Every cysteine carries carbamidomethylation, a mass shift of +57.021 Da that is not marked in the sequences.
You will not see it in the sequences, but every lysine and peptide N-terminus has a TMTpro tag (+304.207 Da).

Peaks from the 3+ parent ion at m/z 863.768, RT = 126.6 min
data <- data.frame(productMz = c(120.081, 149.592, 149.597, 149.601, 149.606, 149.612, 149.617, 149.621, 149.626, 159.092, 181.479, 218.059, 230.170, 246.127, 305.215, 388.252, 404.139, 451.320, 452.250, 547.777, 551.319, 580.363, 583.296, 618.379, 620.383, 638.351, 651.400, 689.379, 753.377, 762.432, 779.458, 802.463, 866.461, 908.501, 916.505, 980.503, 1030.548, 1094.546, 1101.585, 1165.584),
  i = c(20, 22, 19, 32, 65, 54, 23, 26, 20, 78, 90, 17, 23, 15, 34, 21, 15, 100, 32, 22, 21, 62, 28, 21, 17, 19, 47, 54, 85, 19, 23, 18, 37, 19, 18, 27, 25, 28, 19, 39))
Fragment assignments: 159.092 (W immonium), 218.059 (int GC), 305.215 (whole tag), 404.139 (int WGC), 451.320 (y1+), 452.250 (b1+), 551.319 (b2+), 580.363 (y2+), 638.351 (b3+), 651.400 (y3+), 689.379 (b4-CH4SO+), 753.377 (b4+), 762.432 (y4-NH3+), 779.458 (y4+), 802.463 (b5-CH4SO+), 866.461 (b5+), 908.501 (y5+), 916.505 (b6-CH4SO+), 980.503 (b6+), 1030.548 (b7-CH4SO+), 1094.546 (b7+), 1101.585 (b8-CH4SO+), 1165.584 (b8+)
Possible identities:
1. M(ox)VSDINNAWGCLEQAEK	99%
Modified residues: oxidation on M1
Formula: C98[13C]14H179N25[15N]4O36S2
Matched intensity: 62%
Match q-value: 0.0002
Measured neutral mass: 2588.282 Da
Residues whose order the peaks leave open: W9-L12

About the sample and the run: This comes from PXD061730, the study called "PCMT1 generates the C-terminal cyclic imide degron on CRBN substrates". Organisms in this study: Homo sapiens and Mus musculus. Conditions of this sample: run type: fraction series; material: hippocampus; tmt channels: wild type and Crbn knockout mice (4 each); fraction: 10. Digestion was done with trypsin. Spectra were recorded on Orbitrap Eclipse using HCD fragmentation.